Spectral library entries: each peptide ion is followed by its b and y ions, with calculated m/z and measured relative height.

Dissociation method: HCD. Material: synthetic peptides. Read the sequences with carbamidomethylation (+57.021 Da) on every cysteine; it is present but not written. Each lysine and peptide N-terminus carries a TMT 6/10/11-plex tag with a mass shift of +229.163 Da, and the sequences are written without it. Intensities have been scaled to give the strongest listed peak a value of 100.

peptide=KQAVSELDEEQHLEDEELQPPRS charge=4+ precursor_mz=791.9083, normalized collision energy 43
262.15=3% [y2]
294.22=5% [b1++]
358.25=12% [b2++]
359.20=6% [y3]
393.77=25% [b3++]
443.30=20% [b4++]
456.26=35% [y4]
486.82=20% [b5++]
551.34=56% [b6++]
584.32=7% [y5]
587.43=8% [b1]
607.88=20% [b7++]
618.33=4% [b12+++]
665.39=100% [b8++]
697.40=13% [y6]
715.49=3% [b2]
725.35=1% [y12++]
729.91=46% [b9++]
737.38=4% [b15+++]
786.52=6% [b3]
794.44=26% [b10++]
826.44=10% [y7]
858.46=11% [b11++]
885.59=5% [b4]
955.48=14% [y8]
972.62=2% [b5]
1070.51=9% [y9]
1101.67=4% [b6]
1199.55=16% [y10]
1214.75=2% [b7]
1312.64=13% [y11]
1329.78=4% [b8]
1449.70=3% [y12]
1458.82=2% [b9]

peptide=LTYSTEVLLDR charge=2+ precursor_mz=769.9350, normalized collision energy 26
175.12=100% [y1]
290.15=3% [y2]
343.25=47% [b1]
403.23=4% [y3]
444.30=21% [b2]
516.31=4% [y4]
607.37=11% [b3]
615.38=23% [y5]
694.40=6% [b4]
744.43=5% [y6]
795.45=5% [b5]
845.47=5% [y7]
924.49=36% [b6]
932.50=15% [y8]
1023.56=29% [b7]
1095.57=22% [y9]
1136.64=20% [b8]
1196.62=54% [y10]
1249.72=8% [b9]
1364.75=66% [b10]

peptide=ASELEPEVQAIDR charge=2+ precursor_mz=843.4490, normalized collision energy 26
175.12=84% [y1]
290.15=4% [y2]
301.21=31% [b1]
388.24=12% [b2]
403.23=2% [y3]
474.27=6% [y4]
517.28=35% [b3]
602.33=4% [y5]
630.37=22% [b4]
701.39=25% [y6]
759.41=100% [b5]
830.44=1% [y7]
856.46=2% [b6]
927.49=74% [y8]
985.50=23% [b7]
1056.53=16% [y9]
1084.57=11% [b8]
1169.62=16% [y10]
1212.63=7% [b9]
1283.67=6% [b10]
1298.66=6% [y11]
1385.69=18% [y12]
1396.75=3% [b11]
1511.78=27% [b12]

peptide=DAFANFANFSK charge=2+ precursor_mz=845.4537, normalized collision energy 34
345.20=100% [b1]
376.28=60% [y1]
416.23=85% [b2]
463.31=63% [y2]
563.30=83% [b3]
564.31=12% [y8++]
610.38=40% [y3]
634.34=54% [b4]
724.42=49% [y4]
748.38=70% [b5]
795.46=51% [y5]
895.45=43% [b6]
942.52=33% [y6]
966.49=28% [b7]
1056.57=31% [y7]
1080.53=27% [b8]
1127.60=31% [y8]
1227.60=12% [b9]
1274.67=17% [y9]
1314.63=6% [b10]
1345.71=14% [y10]

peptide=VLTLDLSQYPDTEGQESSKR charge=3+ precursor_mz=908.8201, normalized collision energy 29
175.12=25% [y1]
329.24=38% [b1]
353.72=15% [y4++]
418.25=3% [y5++]
442.32=28% [b2]
482.27=4% [y6++]
510.79=31% [y7++]
543.37=23% [b3]
575.31=4% [y8++]
625.83=100% [y9++]
656.45=20% [b4]
706.44=9% [y4]
731.87=64% [y11++]
771.48=89% [b5]
813.40=24% [y12++]
835.48=8% [y5]
884.57=25% [b6]
920.95=19% [y14++]
971.60=25% [b7]
977.49=37% [y15++]
1020.56=32% [y7]
1035.00=9% [y16++]
1091.54=13% [y17++]
1099.66=37% [b8]
1142.07=11% [y18++]
1149.61=9% [y8]
1198.61=27% [y19++]
1250.65=12% [y9]
1262.72=30% [b9]
1275.67=18% [b19++]
1365.68=11% [y10]
1462.73=60% [y11]
1474.80=13% [b11]
1625.80=11% [y12]

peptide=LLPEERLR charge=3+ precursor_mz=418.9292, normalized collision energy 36
175.12=36% [y1]
222.66=23% [y3++]
287.18=100% [y4++]
288.20=17% [y2]
343.25=82% [b1]
351.70=1% [y5++]
400.22=34% [y6++]
444.30=3% [y3]
456.34=89% [b2]
456.77=22% [y7++]
484.29=11% [b6++]
553.39=2% [b3]
573.35=4% [y4]
682.43=19% [b4]
702.39=3% [y5]
799.44=22% [y6]
811.48=3% [b5]
912.53=3% [y7]